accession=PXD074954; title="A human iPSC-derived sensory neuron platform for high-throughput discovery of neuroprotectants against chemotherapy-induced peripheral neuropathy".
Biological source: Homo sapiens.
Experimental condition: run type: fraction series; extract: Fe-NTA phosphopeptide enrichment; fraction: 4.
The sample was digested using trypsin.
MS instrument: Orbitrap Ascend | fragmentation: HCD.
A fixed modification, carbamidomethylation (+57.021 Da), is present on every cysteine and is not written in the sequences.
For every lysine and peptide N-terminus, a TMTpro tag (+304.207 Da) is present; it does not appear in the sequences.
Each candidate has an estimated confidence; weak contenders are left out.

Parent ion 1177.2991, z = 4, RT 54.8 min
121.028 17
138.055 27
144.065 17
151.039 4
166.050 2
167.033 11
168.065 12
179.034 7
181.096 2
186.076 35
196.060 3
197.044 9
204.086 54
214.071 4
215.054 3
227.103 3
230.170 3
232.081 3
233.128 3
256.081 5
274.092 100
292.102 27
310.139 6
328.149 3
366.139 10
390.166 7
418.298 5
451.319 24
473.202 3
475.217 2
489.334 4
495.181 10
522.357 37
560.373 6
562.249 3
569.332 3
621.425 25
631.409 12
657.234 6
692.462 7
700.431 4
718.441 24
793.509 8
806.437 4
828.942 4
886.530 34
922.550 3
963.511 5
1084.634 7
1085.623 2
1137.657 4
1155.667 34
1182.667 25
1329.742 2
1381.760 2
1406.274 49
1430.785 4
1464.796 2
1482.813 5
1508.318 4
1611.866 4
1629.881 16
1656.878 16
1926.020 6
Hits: {"LAAASPAPTAPETFPYETAVAK with O-linked sugar of composition HexNAc2Hex2NeuAc4 (+1894.646 Da); the site is not settled": "fairly confident, 90%"}
Observed mass: 4705.167 Da
Ions assigned:
121.028 17 ?
138.055 27 HexNAc fragment oxonium
144.065 17 HexNAc fragment oxonium
151.039 4 ?
166.050 2 ?
167.033 11 ?
168.065 12 HexNAc-2H2O oxonium
179.034 7 ?
181.096 2 ?
186.076 35 HexNAc-H2O oxonium
196.060 3 ?
197.044 9 ?
204.086 54 HexNAc oxonium
214.071 4 ?
215.054 3 ?
227.103 3 internal-PE
230.170 3 ?
232.081 3 ?
233.128 3 ?
256.081 5 ?
274.092 100 NeuAc-H2O oxonium
292.102 27 NeuAc oxonium
310.139 6 internal-PET-H2O
328.149 3 internal-PET
366.139 10 HexHexNAc oxonium
390.166 7 internal-PYE
418.298 5 b1
451.319 24 y1
473.202 3 ?
475.217 2 internal-PETF
489.334 4 b2
495.181 10 ?
522.357 37 y2
560.373 6 b3
562.249 3 internal-PYETA
569.332 3 ?
621.425 25 y3
631.409 12 b4
657.234 6 HexHexNAcNeuAc oxonium
692.462 7 y4
700.431 4 b5-H2O
718.441 24 b5
793.509 8 y5
806.437 4 ?
828.942 4 y12(2+)
886.530 34 b7
922.550 3 y6
963.511 5 y15(2+)
1084.634 7 b9
1085.623 2 y7
1137.657 4 b10-H2O
1155.667 34 b10
1182.667 25 y8
1329.742 2 y9
1381.760 2 b12
1406.274 49 Y0(2+)
1430.785 4 y10
1464.796 2 b13-H2O
1482.813 5 b13
1508.318 4 ?
1611.866 4 b14-H2O
1629.881 16 b14
1656.878 16 y12
1926.020 6 y15